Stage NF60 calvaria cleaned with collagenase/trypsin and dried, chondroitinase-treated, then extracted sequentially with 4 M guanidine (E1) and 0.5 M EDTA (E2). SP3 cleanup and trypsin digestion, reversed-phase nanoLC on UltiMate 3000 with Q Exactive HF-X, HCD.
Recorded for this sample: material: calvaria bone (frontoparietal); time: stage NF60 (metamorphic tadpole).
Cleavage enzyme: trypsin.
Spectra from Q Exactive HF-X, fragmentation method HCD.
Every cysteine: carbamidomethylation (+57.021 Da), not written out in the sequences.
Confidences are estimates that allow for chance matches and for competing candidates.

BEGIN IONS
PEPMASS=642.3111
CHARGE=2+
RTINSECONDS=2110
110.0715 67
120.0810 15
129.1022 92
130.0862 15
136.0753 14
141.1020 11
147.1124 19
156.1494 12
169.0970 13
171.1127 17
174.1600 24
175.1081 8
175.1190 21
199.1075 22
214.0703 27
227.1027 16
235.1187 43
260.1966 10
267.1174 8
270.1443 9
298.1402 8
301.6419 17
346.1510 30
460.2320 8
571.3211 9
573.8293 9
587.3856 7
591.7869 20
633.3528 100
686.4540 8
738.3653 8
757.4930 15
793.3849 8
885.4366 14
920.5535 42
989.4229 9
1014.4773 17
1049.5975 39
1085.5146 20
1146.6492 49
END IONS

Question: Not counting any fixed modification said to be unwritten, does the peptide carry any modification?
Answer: Nope.

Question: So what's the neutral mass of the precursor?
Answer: The calculation (m/z − 1.00728) × 2 returns 1282.608 Da.

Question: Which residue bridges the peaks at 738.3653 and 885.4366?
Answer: A difference of 147.0713 is observed; it matches phenylalanine (F), residue mass 147.0684.

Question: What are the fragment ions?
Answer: 147.1124 = y1; 260.1966 = y2; 738.3653 = y6; 885.4366 = y7; 1014.4773 = y8; 1085.5146 = y9; 591.7869 = y10(2+); 199.1075 = b2; 270.1443 = b3; 129.1022 = y1-18; 130.0862 = y1-17; 171.1127 = a2; 298.1402 = internal-PAE; 120.0810 = immonium F; 136.0753 = immonium Y

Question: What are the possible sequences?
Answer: TPAEFDAYELK
Estimated probability: 99%

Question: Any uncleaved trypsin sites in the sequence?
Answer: No, none.

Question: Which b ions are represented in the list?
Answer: b2 and b3.

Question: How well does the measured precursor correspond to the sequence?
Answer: A theoretical m/z of 642.3113 puts the error at -0.4 ppm.